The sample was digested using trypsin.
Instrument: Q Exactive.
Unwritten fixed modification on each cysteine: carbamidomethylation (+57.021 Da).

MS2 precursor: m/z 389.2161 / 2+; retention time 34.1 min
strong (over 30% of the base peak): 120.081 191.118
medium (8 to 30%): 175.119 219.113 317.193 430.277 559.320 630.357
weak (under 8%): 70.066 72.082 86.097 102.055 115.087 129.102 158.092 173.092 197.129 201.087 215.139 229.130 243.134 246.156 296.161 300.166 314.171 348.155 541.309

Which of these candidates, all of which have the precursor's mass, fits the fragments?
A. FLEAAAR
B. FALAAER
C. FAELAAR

C
Matched b and y ions: 4 for A, 4 for B and 8 for C.

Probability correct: 99%
Explained peaks:
175.119	y1
246.156	y2
317.193	y3
430.277	y4
559.320	y5
630.357	y6
219.113	b2
348.155	b3
158.092	y1-NH3
229.130	y2-NH3
300.166	y3-NH3
541.309	y5-H2O
191.118	a2
173.092	AE-CO internal
201.087	AE internal
215.139	EL-CO internal
243.134	EL internal
296.161	AEL-H2O internal
314.171	AEL internal
86.097	Imm-L/I
102.055	Imm-E
120.081	Imm-F